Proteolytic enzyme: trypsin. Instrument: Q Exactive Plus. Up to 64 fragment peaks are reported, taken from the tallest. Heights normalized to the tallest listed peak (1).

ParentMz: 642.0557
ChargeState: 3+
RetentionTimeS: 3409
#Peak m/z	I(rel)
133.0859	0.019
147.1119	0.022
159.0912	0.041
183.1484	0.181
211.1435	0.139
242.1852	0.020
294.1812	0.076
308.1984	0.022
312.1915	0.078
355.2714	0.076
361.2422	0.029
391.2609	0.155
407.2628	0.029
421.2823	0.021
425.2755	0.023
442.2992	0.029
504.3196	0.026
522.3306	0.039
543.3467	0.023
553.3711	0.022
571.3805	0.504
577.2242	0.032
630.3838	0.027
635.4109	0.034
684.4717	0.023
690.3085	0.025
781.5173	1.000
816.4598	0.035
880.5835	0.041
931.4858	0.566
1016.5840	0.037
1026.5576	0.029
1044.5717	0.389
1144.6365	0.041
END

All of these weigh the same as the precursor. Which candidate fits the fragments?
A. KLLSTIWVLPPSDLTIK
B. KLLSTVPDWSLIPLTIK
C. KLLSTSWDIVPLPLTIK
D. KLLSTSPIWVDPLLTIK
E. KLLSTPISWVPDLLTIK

Answer: C (KLLSTSWDIVPLPLTIK).

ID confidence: 0.99
Annotated peaks: 147.1119 = y1+, 361.2422 = y3+, 571.3805 = y5+, 684.4717 = y6+, 781.5173 = y7+, 391.2609 = y7++, 880.5835 = y8+, 242.1852 = b2+, 355.2714 = b3+, 442.2992 = b4+, 543.3467 = b5+, 630.3838 = b6+, 816.4598 = b7+, 931.4858 = b8+, 1044.5717 = b9+, 553.3711 = y5-H2O+, 425.2755 = b4-NH3+, 1026.5576 = b9-H2O+, 183.1484 = int PL-CO, 211.1435 = int PL, 294.1812 = int PLT-H2O, 308.1984 = int PLP, 312.1915 = int PLT, 407.2628 = int VPLP, 421.2823 = int PLPL, 522.3306 = int PLPLT, 635.4109 = int PLPLTI, 159.0912 = immonium W